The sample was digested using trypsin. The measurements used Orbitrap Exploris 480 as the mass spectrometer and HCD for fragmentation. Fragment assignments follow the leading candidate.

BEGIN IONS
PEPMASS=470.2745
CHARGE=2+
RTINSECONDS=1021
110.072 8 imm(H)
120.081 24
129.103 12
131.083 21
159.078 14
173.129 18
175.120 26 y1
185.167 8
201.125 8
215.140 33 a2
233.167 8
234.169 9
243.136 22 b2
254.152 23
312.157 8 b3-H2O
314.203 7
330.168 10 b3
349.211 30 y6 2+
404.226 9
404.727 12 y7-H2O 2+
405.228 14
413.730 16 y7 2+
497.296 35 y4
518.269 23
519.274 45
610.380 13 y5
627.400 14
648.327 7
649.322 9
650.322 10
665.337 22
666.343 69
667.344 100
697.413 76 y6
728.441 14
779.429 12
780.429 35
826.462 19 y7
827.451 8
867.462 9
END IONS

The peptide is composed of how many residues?
Number of residues: 8.

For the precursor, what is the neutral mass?
Evaluating 2 × (m/z − 1.00728) gives 938.534 Da.

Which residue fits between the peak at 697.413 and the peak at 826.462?
The separation is 129.049, consistent with glutamate (E) at residue mass 129.043.

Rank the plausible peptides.
LESLGHKR (confidence 99%)

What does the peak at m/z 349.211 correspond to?
The signal at m/z 349.211 is annotated y6 2+: the last 6 residues (SLGHKR), charge 2+.

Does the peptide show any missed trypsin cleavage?
1 found, after K7.

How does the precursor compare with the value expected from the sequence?
Theoretical m/z 470.2722; mass error +5.0 ppm.

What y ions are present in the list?
y1, y4, y5, y6 and y7.